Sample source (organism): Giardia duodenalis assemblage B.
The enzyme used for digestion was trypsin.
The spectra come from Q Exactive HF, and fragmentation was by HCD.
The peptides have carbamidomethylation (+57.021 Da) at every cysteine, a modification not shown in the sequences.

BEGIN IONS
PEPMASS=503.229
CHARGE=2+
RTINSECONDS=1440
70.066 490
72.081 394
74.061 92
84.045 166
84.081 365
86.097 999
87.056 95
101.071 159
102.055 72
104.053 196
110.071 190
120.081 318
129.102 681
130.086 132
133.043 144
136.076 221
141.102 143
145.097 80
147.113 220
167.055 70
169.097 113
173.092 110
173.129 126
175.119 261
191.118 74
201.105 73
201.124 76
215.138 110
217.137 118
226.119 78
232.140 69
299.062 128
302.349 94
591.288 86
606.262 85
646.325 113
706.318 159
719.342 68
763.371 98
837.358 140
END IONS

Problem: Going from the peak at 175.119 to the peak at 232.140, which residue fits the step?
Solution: Observed 57.021, residue mass 57.021, matched to glycine (G).

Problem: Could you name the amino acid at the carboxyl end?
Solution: Residue: arginine (R).

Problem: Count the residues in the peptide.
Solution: Residues: 9.

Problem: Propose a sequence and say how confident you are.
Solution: APMDVMEGR, 99%

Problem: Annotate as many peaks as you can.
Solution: 70.066 imm(P), 72.081 imm(V), 84.045 imm(E-H2O), 102.055 imm(E), 104.053 imm(M), 141.102 a2, 169.097 b2, 175.119 y1, 232.140 y2, 591.288 y5, 706.318 y6, 837.358 y7